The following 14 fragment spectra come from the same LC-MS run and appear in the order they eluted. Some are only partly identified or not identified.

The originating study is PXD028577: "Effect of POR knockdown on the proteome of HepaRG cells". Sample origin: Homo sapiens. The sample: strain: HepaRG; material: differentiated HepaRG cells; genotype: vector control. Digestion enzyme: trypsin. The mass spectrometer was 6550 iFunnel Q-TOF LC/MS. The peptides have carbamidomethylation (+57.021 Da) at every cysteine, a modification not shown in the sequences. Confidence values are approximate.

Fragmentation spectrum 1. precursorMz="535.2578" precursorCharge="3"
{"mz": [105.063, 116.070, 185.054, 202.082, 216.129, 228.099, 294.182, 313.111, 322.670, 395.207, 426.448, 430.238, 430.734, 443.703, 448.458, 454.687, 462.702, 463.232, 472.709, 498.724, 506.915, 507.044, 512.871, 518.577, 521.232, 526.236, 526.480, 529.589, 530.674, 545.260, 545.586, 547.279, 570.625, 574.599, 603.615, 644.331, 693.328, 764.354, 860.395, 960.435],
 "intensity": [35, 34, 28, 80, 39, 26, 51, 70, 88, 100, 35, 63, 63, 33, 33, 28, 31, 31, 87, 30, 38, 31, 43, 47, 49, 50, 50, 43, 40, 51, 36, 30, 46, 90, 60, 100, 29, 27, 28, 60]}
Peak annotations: 644.331 [y6], 322.670 [y6++], 202.082 [b2], 313.111 [b3-NH3], 430.238 [y8++], 960.435 [b9], 529.589 [prec-NH3+++], 547.279 [y5], 693.328 [y13-NH3++], 185.054 [b2-NH3]
Match: SNQN(+0.98)GKDSKPSSTPR (prob. 0.45)

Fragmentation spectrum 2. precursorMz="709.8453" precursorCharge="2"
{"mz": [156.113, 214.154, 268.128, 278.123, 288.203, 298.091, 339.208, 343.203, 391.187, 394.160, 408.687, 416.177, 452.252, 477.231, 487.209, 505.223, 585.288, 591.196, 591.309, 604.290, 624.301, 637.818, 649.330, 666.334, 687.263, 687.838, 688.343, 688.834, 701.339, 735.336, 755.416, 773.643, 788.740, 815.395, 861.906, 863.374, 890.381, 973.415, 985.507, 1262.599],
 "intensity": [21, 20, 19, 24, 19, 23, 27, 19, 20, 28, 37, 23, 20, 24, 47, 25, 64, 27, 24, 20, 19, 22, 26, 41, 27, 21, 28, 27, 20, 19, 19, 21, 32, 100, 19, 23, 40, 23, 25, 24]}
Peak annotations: 815.395 [y6], 585.288 [y4], 487.209 [b5-H2O], 985.507 [y8], 505.223 [b5], 477.231 [b9-H2O++], 416.177 [b4-H2O], 637.818 [y11++], 604.290 [b6], 701.339 [prec-NH3++], 735.336 [b7], 288.203 [y2]
Match: (+43.01)-TTTSAVMVHCLR (prob. 0.90)

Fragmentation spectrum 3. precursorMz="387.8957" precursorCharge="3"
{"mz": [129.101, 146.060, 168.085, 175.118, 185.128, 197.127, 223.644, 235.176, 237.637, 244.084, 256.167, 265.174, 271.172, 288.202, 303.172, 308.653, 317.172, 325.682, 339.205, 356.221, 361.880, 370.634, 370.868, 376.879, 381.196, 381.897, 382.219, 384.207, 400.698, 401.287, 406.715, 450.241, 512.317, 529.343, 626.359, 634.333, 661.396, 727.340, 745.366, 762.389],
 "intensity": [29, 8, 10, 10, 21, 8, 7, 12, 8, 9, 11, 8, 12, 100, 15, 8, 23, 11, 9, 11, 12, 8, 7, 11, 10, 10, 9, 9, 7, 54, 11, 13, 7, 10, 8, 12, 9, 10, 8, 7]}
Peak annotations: 288.202 [y2], 401.287 [y3], 317.172 [b5++], 185.128 [b2], 271.172 [y2-NH3], 356.221 [b3], 381.897 [prec-H2O+++], 529.343 [y4], 175.118 [y1], 381.196 [b6++], 382.219 [prec-NH3+++], 339.205 [b3-NH3], 265.174 [y4++], 626.359 [y5-NH3], 308.653 [b5-NH3++], 512.317 [y4-NH3]
Match: LAK(+43.01)YNQLLR (prob. 0.70); alternatively (+43.01)-LAKYNQLLR (prob. 0.15)

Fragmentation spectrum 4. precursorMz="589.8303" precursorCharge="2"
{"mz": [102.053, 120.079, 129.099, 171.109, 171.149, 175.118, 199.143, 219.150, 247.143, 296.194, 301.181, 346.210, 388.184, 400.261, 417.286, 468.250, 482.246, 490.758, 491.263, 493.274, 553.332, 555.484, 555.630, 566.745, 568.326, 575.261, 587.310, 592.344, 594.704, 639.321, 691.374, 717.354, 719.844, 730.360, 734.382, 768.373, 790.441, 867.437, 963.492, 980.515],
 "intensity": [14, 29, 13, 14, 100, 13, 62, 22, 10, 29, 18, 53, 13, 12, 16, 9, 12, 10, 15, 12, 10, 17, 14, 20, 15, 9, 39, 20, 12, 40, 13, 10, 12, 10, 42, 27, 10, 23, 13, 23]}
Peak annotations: 171.149 [a2], 199.143 [b2], 346.210 [b3], 734.382 [y6], 587.310 [y5], 120.079 [immonium F], 980.515 [y8], 219.150 [internal-VF-CO], 592.344 [b5], 301.181 [y2-NH3], 963.492 [y8-NH3], 493.274 [internal-VFVF], 482.246 [y8-NH3++], 490.758 [y8++], 247.143 [internal-VF], 717.354 [y6-NH3]
Match: VVFVFGPDK(+43.01)K (prob. 0.25); alternatively VVFVFGPDKK(+43.01) (prob. 0.15)

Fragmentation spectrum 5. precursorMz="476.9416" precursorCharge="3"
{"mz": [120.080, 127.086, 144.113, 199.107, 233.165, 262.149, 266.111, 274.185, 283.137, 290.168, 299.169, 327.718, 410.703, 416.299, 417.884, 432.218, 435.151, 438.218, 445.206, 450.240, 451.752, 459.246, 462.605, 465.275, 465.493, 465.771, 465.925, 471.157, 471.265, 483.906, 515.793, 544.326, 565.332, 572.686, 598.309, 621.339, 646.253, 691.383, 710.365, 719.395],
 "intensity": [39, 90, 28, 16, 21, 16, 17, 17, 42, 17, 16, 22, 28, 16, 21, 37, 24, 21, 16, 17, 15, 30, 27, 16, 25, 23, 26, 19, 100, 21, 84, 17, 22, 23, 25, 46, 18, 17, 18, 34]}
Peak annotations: 471.265 [prec-NH3+++], 515.793 [y8++], 283.137 [b2-NH3], 120.080 [immonium F], 719.395 [y5], 459.246 [y3], 144.113 [a1], 565.332 [y9++], 290.168 [b5-H2O++], 299.169 [b5++], 465.275 [y7++]
Match: K(+43.01)QVTPLFIHFR (prob. 0.90)

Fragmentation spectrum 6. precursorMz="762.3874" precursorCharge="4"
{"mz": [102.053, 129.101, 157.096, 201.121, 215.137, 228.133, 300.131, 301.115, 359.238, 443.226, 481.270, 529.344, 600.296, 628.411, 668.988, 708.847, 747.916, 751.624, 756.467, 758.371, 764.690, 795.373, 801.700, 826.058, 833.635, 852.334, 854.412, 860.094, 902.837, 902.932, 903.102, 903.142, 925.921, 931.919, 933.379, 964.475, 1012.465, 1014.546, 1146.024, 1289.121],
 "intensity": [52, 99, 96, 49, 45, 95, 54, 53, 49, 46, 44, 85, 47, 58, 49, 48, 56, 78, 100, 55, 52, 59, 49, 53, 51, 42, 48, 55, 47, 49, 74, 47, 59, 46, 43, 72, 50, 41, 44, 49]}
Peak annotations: 756.467 [y7], 129.101 [a1], 157.096 [b1], 228.133 [b2], 529.344 [y5], 628.411 [y6], 102.053 [immonium E], 902.932 [b16++], 359.238 [y3], 1289.121 [y23++], 1146.024 [b20++], 1014.546 [y9]
Match: (+43.01)-LAIEAGFHHIDSAHVYNNEEQVGLAIR (prob. 0.35)

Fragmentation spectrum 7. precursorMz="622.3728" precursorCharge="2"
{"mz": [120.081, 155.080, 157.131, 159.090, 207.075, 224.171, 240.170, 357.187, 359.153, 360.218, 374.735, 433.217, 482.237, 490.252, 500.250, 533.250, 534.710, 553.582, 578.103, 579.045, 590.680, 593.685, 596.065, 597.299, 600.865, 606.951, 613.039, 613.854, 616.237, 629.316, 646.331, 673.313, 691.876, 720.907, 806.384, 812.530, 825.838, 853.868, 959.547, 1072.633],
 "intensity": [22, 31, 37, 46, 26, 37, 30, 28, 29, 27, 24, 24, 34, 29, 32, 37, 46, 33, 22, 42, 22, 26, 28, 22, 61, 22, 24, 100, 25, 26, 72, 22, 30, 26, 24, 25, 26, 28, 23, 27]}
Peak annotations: no assignments
Match: no confident match

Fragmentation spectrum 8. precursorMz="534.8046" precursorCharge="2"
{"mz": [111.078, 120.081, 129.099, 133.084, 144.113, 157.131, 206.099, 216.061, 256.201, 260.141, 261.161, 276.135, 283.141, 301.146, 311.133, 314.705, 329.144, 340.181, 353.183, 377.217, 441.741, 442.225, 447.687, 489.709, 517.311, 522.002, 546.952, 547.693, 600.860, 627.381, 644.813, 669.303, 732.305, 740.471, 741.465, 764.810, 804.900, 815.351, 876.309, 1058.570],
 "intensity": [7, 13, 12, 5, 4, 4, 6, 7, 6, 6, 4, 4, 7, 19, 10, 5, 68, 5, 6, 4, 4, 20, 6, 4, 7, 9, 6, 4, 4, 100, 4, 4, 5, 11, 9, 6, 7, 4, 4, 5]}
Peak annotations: no assignments
Match: no reliable match

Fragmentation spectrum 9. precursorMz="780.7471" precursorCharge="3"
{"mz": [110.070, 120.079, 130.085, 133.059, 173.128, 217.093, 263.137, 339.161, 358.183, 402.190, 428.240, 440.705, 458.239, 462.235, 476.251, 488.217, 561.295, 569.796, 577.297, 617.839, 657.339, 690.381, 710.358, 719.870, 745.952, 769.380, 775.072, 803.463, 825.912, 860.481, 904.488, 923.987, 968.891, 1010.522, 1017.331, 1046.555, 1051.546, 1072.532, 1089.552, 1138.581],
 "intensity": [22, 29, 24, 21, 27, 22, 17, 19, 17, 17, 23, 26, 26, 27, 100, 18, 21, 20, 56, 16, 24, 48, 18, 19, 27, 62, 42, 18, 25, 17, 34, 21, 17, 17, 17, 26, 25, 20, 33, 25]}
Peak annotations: no assignments
Match: none found

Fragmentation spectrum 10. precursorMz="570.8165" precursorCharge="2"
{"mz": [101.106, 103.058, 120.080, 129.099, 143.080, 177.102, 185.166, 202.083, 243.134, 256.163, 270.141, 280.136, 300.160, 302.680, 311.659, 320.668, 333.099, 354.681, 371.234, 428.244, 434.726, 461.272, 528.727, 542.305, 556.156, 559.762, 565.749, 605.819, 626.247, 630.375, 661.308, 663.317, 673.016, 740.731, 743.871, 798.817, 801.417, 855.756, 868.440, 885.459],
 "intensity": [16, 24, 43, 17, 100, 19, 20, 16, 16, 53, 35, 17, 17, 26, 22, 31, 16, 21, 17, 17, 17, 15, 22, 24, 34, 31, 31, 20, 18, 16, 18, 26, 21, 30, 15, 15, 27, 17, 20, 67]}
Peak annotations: no assignments
Match: unknown

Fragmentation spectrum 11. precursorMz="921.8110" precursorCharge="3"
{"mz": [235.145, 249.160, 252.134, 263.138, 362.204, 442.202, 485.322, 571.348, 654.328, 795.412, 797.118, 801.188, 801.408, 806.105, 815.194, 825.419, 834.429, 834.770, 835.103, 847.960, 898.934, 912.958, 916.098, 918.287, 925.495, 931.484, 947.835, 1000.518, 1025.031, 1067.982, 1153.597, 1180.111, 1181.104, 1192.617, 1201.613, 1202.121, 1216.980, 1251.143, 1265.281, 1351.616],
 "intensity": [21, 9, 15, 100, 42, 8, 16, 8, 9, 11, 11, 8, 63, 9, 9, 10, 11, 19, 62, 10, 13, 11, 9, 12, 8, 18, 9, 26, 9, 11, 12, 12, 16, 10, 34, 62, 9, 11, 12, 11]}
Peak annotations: no assignments
Match: unknown

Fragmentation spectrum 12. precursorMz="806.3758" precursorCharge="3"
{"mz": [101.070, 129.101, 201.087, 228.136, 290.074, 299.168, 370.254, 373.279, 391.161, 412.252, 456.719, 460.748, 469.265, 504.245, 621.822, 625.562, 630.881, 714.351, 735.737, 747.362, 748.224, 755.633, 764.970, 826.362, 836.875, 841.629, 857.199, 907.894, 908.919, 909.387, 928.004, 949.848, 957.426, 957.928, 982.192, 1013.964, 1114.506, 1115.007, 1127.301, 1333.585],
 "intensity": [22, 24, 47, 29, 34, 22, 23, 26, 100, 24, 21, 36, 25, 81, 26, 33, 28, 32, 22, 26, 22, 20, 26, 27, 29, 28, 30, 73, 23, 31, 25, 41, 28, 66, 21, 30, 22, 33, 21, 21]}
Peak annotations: 391.161 [b3], 504.245 [b4], 907.894 [y14++], 1013.964 [y16++], 957.426 [y15++], 826.362 [y13++]
Match: (+43.01)-FAELVYTGFWHSPECEFVR (prob. 0.35)

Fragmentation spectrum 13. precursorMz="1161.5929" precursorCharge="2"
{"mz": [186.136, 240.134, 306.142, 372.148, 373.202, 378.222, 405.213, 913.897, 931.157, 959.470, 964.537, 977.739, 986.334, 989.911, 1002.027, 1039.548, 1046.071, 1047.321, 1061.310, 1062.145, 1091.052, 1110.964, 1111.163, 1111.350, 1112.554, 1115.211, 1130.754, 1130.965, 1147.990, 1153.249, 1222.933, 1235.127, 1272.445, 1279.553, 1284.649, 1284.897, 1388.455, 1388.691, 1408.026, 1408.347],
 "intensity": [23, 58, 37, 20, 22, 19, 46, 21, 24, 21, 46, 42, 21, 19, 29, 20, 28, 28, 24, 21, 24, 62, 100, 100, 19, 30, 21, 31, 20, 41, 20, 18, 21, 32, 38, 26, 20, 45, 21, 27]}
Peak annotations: no assignments
Match: no confident match

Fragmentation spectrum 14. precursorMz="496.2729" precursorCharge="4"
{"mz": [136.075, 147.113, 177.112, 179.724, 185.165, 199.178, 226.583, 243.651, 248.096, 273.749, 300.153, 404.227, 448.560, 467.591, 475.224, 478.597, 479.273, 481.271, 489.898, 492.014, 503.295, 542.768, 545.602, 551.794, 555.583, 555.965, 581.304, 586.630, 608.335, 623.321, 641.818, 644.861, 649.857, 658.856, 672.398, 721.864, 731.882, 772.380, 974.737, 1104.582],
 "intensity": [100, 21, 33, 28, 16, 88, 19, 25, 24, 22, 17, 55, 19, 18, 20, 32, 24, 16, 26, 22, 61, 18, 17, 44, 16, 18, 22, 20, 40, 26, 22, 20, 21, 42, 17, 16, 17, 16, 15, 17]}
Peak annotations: 136.075 [immonium Y], 199.178 [a2], 503.295 [y4], 404.227 [y3], 623.321 [y10++], 492.014 [prec-NH3++++], 147.113 [y1], 772.380 [y13++]
Match: LLIVSNPVDILTYVAWK with a calcium ion in place of two protons (+37.947 Da) (unlocalised) (prob. 0.35); alternatively LIIVSNPVDILTYVAWK with a calcium ion in place of two protons (+37.947 Da); the site is not settled (prob. 0.05)